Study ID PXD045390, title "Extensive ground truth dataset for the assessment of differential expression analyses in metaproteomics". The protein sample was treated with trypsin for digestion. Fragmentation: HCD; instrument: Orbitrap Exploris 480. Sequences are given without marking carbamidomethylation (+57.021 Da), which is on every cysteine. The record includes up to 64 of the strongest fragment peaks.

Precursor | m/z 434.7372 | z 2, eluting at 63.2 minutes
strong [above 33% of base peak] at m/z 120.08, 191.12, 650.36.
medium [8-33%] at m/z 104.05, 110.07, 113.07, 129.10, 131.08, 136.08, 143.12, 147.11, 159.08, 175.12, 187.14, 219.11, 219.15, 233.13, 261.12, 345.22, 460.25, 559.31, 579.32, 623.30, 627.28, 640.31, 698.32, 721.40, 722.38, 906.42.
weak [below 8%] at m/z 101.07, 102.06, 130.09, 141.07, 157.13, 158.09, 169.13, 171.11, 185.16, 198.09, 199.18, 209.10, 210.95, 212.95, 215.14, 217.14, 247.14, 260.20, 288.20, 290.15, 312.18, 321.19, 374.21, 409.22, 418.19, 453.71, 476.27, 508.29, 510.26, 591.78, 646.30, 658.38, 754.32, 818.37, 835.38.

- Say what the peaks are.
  {"y1 +R": 175.12, "y3 +LG": 345.22, "y4 +Y": 508.29, "y5 +A": 579.32, "y6 +A": 650.36, "y7 +A": 721.40, "b2 +FA": 219.11, "b3 +A": 290.15, "y1-NH3": 158.09, "a2": 191.12, "int(LG-CO)": 143.12, "int(LG)": 171.11, "immonium F": 120.08, "immonium Y": 136.08}

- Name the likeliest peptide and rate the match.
  FAAAYLGR - very high
Probable co-eluting peptide: GTGLMPYLAHAGEEHR (4+, m/z 435.46): b2 159.08, y5 627.28, y6 698.32, y7 835.38, y8 906.42